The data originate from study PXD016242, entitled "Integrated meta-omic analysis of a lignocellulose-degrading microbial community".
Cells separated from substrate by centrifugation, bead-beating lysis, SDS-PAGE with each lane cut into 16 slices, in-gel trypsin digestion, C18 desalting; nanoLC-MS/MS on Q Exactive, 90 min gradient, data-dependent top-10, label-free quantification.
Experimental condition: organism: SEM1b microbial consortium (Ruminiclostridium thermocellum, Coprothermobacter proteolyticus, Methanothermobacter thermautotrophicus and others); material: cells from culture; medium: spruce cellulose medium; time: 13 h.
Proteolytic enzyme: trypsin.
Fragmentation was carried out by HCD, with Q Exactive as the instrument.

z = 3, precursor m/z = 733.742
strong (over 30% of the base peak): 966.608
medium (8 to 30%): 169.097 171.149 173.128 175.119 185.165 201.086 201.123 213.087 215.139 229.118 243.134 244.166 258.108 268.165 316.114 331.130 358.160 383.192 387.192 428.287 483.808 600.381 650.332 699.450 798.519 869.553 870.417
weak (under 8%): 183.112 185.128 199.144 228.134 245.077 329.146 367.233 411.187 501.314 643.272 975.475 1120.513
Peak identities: 175.12 y1+, 501.31 y4+, 600.38 y5+, 699.45 y6+, 798.52 y7+, 869.55 y8+, 966.61 y9+, 483.81 y9++, 316.11 b3+, 1120.51 b11+, 411.19 b4-H2O+, 169.10 PA internal, 171.15 VV-CO internal, 173.13 LS-CO internal, 183.11 LS-H2O internal, 185.13 LA internal, 199.14 VV internal, 201.09 AE internal, 201.12 LS internal, 215.14 EL-CO internal, 228.13 NI internal, 243.13 EL internal, 258.11 GAE internal, 268.17 PAV internal, 329.15 AGAE internal, 367.23 PAVV internal
Shortlist: {"Q(+0.98)EGLSYLAGAELPAVVVNIVR": 0.85}
Modified residues: deamidation on Q1 | Molecular formula: C99H163N25O31 | Calculated mass: 2198.1947 Da | Cleavages seen: 9 of 20 | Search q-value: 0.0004 | Protein match: Pyruvate flavodoxin/ferredoxin oxidoreductase domain protein (Cthe_0866, A3DDS1) | Species: Acetivibrio thermocellus